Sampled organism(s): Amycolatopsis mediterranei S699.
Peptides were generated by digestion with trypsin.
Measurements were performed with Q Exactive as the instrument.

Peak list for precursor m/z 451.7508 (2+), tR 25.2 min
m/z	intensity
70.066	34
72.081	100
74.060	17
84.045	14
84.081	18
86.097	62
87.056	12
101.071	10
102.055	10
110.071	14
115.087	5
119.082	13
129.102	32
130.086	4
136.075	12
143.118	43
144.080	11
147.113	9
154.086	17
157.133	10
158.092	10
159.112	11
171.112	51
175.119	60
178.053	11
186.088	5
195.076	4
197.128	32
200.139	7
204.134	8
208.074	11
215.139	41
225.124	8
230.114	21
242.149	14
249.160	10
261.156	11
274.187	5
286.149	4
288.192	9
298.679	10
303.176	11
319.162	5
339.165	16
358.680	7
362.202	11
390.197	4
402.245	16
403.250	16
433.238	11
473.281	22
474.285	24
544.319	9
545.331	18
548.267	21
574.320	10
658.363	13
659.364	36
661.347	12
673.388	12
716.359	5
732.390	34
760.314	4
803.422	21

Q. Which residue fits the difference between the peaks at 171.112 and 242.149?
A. The separation is 71.037, consistent with alanine (A) at residue mass 71.037.

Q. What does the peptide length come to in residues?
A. It has 9 residues.

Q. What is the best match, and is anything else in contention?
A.
* VAALDATNK, 99%

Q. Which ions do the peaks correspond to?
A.
72.081	imm(V)
74.060	imm(T)
84.081	imm(K-17)
86.097	imm(L/I)
87.056	imm(N)
129.102	y1-18
130.086	y1-17
143.118	a2
147.113	y1
171.112	b2
242.149	b3
261.156	y2
362.202	y3
433.238	y4
548.267	y5
661.347	y6
732.390	y7
803.422	y8
Another precursor seems to contribute: ELNAAVQR [z=2] - y1 175.119, y2 303.176, y3 402.245, y4 473.281, y5 544.319, y6 658.363